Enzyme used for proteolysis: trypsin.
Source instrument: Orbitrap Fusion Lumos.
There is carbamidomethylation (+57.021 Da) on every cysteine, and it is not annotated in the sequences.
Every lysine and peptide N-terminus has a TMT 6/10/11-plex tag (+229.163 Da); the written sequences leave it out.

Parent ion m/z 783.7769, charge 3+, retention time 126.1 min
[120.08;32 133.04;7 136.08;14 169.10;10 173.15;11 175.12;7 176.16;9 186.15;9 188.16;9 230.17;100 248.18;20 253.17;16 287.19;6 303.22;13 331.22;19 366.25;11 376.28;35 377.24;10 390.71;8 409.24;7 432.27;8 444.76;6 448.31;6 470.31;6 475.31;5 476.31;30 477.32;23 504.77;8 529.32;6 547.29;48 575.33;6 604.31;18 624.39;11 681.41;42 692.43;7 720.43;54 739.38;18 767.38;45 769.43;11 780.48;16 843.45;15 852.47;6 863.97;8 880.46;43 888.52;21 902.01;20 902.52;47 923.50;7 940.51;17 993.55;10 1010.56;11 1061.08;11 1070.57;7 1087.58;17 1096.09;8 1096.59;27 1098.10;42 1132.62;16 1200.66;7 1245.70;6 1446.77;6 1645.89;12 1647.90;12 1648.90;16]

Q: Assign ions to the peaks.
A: y(1) +K at 376.28 | y(2) +T at 477.32 | y(3) +F at 624.39 | y(4) +G at 681.41 | y(5) +V at 780.48 | y(6) +C at 940.51 | y(7) +F at 1087.58 | y(8) +L at 1200.66 | y(13)(2+) at 902.01 | b(1) +T at 331.22 | b(2) +T at 432.27 | b(3) +D at 547.29 | b(4) +G at 604.31 | b(5) +Y at 767.38 | b(6) +L at 880.46 | b(7) +L at 993.55 | b(8)(2+) +R at 575.33 | b(8)-NH3 at 1132.62 | b(9)-NH3 at 1245.70 | a(1) at 303.22 | a(5) at 739.38 | a(6) at 852.47 | imm F at 120.08 | imm C(cam) at 133.04 | imm Y at 136.08 | tag ion at 230.17

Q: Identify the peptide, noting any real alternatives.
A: TTDGYLLRLFCVGFTK [0.99]

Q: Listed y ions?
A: y1, y2, y3, y4, y5, y6, y7, y8 and y13.

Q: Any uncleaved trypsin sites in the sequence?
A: The enzyme failed to cut after R8, giving a count of 1.

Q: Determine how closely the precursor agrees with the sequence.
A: The calculated value is m/z 783.7729, and the resulting error is +5.1 ppm.